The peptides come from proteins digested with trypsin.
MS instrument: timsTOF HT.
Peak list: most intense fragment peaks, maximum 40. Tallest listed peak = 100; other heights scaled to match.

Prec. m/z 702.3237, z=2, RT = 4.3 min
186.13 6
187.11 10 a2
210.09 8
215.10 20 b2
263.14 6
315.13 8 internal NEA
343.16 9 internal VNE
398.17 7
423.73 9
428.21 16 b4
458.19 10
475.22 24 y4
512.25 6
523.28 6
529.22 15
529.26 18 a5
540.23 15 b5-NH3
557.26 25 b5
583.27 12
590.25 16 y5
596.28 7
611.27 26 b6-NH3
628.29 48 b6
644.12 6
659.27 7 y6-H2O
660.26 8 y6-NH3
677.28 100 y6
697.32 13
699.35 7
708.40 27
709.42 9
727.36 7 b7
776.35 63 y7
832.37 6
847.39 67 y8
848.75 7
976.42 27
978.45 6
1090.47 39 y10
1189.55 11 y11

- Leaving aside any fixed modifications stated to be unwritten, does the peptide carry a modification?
  None.

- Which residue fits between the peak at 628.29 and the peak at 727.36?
  They sit 99.07 apart, and that matches valine (V) (residue mass 99.07).

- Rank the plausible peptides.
  DVVNEAVSDDANR
Chance of being right: 99%
Not ruled out: nothing close

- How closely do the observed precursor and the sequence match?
  Compared with the calculated m/z (702.3235), the error amounts to +0.3 ppm.

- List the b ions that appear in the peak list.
  b2, b4, b5, b6 and b7.

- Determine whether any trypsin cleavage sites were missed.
  Zero.